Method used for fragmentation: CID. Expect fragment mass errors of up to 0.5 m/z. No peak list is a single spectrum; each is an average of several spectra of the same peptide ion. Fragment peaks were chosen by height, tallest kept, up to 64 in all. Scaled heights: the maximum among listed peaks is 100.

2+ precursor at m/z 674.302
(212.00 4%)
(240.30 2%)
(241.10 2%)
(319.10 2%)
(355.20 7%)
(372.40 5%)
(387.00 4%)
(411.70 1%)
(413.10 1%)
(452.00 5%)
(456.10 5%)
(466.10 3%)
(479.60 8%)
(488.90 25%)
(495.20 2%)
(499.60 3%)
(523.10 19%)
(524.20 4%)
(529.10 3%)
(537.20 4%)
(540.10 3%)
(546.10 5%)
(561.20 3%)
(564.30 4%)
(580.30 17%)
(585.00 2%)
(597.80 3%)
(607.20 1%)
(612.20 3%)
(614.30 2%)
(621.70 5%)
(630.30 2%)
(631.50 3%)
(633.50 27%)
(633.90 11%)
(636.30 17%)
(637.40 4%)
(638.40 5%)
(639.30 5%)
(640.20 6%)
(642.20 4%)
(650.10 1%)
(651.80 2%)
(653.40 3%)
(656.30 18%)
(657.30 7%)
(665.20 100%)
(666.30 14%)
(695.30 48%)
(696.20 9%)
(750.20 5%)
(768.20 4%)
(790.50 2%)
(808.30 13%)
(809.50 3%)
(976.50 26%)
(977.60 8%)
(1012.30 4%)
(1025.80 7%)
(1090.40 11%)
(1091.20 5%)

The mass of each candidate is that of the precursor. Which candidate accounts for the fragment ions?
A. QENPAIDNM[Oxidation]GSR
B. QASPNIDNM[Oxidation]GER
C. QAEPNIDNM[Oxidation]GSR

Answer: A

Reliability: very strong, 99%
Labelled peaks: 241.10 is b2-NH3, 319.10 is y3, 355.20 is b3-NH3, 466.10 is y4, 488.90 is y9++, 523.10 is b5-NH3, 524.20 is b5-NH3 iso1, 580.30 is y5, 636.30 is b6-NH3, 637.40 is b6-NH3 iso1, 653.40 is b6, 665.20 is p-H2O++, 695.30 is y6, 696.20 is y6 iso1, 808.30 is y7, 976.50 is y9, 977.60 is y9 iso1, 1090.40 is y10